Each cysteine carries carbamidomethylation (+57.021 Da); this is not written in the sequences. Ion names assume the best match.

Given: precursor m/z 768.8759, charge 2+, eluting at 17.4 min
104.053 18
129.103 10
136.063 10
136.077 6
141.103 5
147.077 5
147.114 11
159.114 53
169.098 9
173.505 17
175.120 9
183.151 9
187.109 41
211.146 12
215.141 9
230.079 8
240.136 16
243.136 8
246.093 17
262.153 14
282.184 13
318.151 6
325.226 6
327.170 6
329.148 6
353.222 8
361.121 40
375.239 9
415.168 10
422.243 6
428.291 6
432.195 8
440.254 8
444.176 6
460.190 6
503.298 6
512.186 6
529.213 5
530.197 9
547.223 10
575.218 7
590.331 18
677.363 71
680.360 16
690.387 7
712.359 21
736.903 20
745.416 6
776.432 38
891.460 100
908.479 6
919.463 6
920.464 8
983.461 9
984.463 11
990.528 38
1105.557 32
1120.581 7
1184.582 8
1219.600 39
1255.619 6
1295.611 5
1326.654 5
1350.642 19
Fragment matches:
- 104.053: imm(M)
- 159.114: a2
- 169.098: b2-H2O
- 175.120: y1
- 187.109: b2
- 230.079: int. ND
- 246.093: int. MN
- 262.153: y2
- 318.151: b3
- 329.148: int. NDV
- 361.121: int. MND
- 375.239: y3
- 415.168: b4-NH3
- 432.195: b4
- 444.176: int. NDVD
- 460.190: int. VMND
- 503.298: y4
- 529.213: b5-H2O
- 530.197: b5-NH3
- 547.223: b5
- 590.331: y5
- 677.363: y6
- 776.432: y7
- 891.460: y8
- 990.528: y9
- 1105.557: y10
- 1219.600: y11
- 1350.642: y12
Match: SVMNDVDVSSQLSR [0.99]
Monoisotopic mass: 1535.7250 Da | Precursor error: +8.0 ppm | Bond coverage: 12 of 13 | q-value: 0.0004 | Source protein: Heat shock protein homolog SSE1 (SSE1, P32589) | Position in protein: 290-303 | Organism: Saccharomyces cerevisiae | Measured neutral mass: 1535.737 Da | Cleavage: one end was not made by the enzyme | Order taken from the database: S1-V2

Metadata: Organism: Saccharomyces cerevisiae. Recorded for this sample: method: nano C18 LC, Orbitrap Fusion DDA, label-free. For digestion, trypsin was used. Method used for fragmentation: HCD.